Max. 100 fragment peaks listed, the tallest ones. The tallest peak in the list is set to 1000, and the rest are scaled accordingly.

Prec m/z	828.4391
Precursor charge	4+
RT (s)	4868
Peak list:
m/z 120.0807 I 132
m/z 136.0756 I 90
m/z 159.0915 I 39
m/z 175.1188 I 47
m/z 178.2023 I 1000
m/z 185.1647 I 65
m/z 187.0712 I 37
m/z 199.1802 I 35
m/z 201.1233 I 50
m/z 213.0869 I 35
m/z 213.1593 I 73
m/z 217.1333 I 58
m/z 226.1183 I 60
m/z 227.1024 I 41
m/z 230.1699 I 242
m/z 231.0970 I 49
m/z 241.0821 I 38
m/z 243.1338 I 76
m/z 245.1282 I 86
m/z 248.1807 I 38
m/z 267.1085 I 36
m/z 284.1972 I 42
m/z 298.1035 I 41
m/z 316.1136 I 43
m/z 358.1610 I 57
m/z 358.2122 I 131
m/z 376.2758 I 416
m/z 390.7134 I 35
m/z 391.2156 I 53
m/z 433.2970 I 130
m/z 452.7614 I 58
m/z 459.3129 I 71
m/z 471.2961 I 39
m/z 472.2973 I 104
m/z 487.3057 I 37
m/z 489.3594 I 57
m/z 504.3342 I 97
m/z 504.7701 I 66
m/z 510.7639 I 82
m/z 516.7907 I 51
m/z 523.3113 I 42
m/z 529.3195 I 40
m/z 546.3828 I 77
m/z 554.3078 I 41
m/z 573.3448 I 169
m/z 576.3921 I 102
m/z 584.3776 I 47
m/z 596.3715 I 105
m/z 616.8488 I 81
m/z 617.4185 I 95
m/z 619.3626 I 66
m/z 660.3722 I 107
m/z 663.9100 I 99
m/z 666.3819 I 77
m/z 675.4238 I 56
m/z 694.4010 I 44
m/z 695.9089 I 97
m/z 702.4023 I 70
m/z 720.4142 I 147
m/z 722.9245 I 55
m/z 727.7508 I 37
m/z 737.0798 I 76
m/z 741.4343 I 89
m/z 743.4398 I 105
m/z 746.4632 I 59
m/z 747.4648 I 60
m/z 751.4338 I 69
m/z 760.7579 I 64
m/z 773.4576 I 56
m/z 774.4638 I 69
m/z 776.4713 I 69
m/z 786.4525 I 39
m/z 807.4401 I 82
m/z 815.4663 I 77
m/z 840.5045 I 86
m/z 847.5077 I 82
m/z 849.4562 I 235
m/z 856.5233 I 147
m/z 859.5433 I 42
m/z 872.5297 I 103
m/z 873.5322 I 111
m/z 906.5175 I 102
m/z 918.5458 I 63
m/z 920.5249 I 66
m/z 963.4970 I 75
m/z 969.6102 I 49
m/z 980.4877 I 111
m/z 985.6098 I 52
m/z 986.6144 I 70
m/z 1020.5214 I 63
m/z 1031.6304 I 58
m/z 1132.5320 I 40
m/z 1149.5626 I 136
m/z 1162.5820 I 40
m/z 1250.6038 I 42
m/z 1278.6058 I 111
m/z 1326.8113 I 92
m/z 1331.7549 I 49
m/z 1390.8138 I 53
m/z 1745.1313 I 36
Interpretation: [TMT6plex]-EITFENGEELTEEGLPFLILFHM[Oxidation]K[TMT6plex] (confidence 0.99)
Intensity explained: 39%
Taxon: Mus musculus
Observed mass: 3309.727 Da
Order taken from the database: E1-I2, L10-L15, P16-I19
Peak identities:
- imm(F), 120.0807
- tag ion, 230.1699
- int(GEE-18), 298.1035
- int(GEE), 316.1136
- int(LPF), 358.2122
- y1, 376.2758
- y2-64, 459.3129
- int(LPFL), 471.2961
- b2, 472.2973
- y2, 523.3113
- b3, 573.3448
- int(PFLIL), 584.3776
- y3-64, 596.3715
- y3, 660.3722
- y9-64^2, 663.9100
- y9^2, 695.9089
- b4-18, 702.4023
- b4, 720.4142
- y4-64, 743.4398
- y4, 807.4401
- b5, 849.4562
- y5-64, 856.5233
- y5, 920.5249
- b6, 963.4970
- y6-64, 969.6102
- b7, 1020.5214
- b8-17, 1132.5320
- b8, 1149.5626
- a9, 1250.6038
- b9, 1278.6058
- y9-64, 1326.8113
- y9, 1390.8138

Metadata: The sample is from Mus musculus. Recorded for this sample: run type: fraction series; material: liver; genotype: Hlcs floxed; time: 24 h fasted; tmt mix: eGFP-injected control and iCre-injected Hlcs liver knockout; fraction: 9. The protease used was trypsin. The instrument in this experiment was Orbitrap Fusion Lumos; ions were fragmented by HCD.